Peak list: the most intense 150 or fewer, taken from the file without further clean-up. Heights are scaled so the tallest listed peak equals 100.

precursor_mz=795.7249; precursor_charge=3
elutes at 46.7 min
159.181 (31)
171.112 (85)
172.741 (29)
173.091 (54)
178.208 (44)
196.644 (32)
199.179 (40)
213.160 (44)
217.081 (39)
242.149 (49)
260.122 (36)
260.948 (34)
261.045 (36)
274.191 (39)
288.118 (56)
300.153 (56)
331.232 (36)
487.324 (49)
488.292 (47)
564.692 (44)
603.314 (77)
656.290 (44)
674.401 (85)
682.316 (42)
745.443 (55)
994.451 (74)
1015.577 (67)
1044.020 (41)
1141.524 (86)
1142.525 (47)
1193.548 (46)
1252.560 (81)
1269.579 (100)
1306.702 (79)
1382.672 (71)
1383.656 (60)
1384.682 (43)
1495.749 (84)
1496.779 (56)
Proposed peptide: TASTGEIMVLIQFFEDDKANR (90%)
Elemental formula: C104H165N27O35S | Theoretical neutral mass: 2384.1682 Da | Mass error: -6.4 ppm | Cleavages seen: 9 of 20 | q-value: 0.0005 | Source protein: RNA methyltransferase, TrmA family (Fjoh_2500, A5FGZ1) | Measured neutral mass: 2384.153 Da
Identified fragments:
173.091 b2
260.122 b3
288.118 internal-TGE
300.153 internal-GEI
488.292 y4
603.314 y5
994.451 y8
1141.524 y9
1142.525 y9 iso1
1252.560 y10-NH3
1269.579 y10
1382.672 y11
1495.749 y12

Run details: The biological material was derived from Flavobacterium johnsoniae UW101. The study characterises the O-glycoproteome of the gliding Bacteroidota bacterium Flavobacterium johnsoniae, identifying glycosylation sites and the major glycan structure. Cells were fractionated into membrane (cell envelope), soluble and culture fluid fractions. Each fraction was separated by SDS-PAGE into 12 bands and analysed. Experimental condition: strain: UW101; material: soluble fraction; extract: SDS-PAGE gel bands, trypsin digest. Proteolysis was carried out with trypsin. Mass spectrometer used: Orbitrap Fusion Lumos.